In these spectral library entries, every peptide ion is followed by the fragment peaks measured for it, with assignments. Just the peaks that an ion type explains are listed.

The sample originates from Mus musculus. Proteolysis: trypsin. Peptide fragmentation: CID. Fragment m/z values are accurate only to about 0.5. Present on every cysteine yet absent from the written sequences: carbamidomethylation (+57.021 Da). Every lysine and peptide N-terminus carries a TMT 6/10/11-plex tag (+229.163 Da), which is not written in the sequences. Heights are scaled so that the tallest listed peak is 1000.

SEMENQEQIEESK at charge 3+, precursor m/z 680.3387
{376.28, 324} y1
{377.21, 31} y1 iso1
{417.82, 25} y5^2
{463.27, 304} y2
{464.23, 35} y2 iso1
{481.84, 32} y6^2
{539.24, 101} b7^2
{574.29, 24} y3-18
{592.36, 225} y3
{603.24, 223} b8^2
{659.62, 1000} b9^2
{703.33, 55} y4-18
{706.12, 33} b4
{721.30, 282} y4
{722.44, 37} y4 iso1
{724.33, 341} b10^2
{779.85, 28} b11-18^2
{788.87, 361} b11^2
{823.28, 55} b12-18^2
{832.44, 458} b12^2
{834.28, 66} y5
{948.27, 38} b6
{1077.36, 40} b7
{1078.49, 14} b7 iso1
{1205.38, 67} b8
{1206.29, 21} b8 iso1
{1318.49, 56} b9
{1319.38, 21} b9 iso1
Estimated confidence: 99%

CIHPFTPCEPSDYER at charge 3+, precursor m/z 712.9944
{320.64, 151} b3^2
{369.17, 143} b4^2
{442.62, 592} b5^2
{467.11, 116} y3
{541.69, 94} b7^2
{576.74, 662} y9^2
{627.09, 199} y10^2
{640.18, 1000} b3
{686.16, 608} b9^2
{707.20, 699} parent-18^3
{749.41, 343} y12^2
{766.07, 357} y6
{884.22, 131} b5
{895.38, 89} y7
{981.75, 182} b14^2
{1253.34, 235} y10
{1254.26, 130} y10 iso1
Estimated confidence: 99%

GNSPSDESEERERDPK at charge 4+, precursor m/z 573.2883
{372.82, 28} y4^2
{459.10, 129} y9^3
{473.35, 365} y2
{474.55, 45} y2 iso1
{488.38, 52} b3
{502.10, 276} b8^2 or y10^3
{568.82, 89} parent-18^4
{606.77, 1000} b14^3
{687.82, 25} y9^2
{773.98, 28} b12^2
{787.28, 124} b6
{788.36, 33} b6 iso1
{916.22, 29} b7
Estimated confidence: 99%

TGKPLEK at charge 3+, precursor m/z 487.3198
{359.29, 234} y1-17
{373.20, 596} b3^2
{376.22, 256} y1
{478.38, 312} b5^2
{481.27, 1000} parent-18^3
{542.88, 344} b6^2
{565.38, 344} y6^2
{715.42, 455} y4
Estimated confidence: 90%